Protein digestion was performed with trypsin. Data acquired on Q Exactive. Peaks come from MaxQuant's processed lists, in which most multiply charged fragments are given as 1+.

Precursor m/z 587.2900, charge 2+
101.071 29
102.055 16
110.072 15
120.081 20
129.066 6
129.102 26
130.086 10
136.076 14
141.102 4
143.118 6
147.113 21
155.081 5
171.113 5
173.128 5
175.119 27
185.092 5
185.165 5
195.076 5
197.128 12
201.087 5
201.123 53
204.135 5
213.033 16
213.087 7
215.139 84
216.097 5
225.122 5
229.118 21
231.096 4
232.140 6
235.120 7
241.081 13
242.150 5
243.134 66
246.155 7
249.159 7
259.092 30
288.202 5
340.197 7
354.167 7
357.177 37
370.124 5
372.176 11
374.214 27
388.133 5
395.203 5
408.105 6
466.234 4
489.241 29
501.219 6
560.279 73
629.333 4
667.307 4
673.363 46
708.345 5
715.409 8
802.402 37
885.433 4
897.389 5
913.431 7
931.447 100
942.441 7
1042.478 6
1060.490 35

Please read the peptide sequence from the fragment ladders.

Given a precursor m/z of 587.2900 and a charge of 2+, the neutral mass equals 1172.565 Da.

The y ladder begins at 19.018 (water plus a proton) and is read from the C-terminus:
y1 175.119: +156.101 = R
y2 246.155: +71.036 = A
y3 374.214: +128.059 = Q
y4 489.241: +115.027 = D
y5 560.279: +71.038 = A
y6 673.363: +113.084 = L/I
y7 802.402: +129.039 = E
y8 931.447: +129.045 = E
y9 1060.490: +129.043 = E
Mass difference, last y ion to MH+: 113.08 = L/I

From the N-terminus, the b series, with one proton (1.007) as its origin:
b2 243.134: +242.127 = perhaps E + L/I, or K + N (order unknown)
b3 372.176: +129.042 = E
b4 501.219: +129.043 = E

The matched sequence, IEEELADQAR, has a theoretical mass of 1172.567 Da. Note that the steps do not separate L from I.

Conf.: very strong
Interpreted peaks:
101.071	immonium Q
102.055	immonium E
175.119	y1
215.139	a2
225.122	b2-H2O
231.096	internal EE-CO
241.081	internal EE-H2O
243.134	b2
246.155	y2
259.092	internal EE
354.167	b3-H2O
370.124	internal EEE-H2O
372.176	b3
374.214	y3
388.133	internal EEE
489.241	y4
501.219	b4
560.279	y5
673.363	y6
802.402	y7
913.431	y8-H2O
931.447	y8
1042.478	y9-H2O
1060.490	y9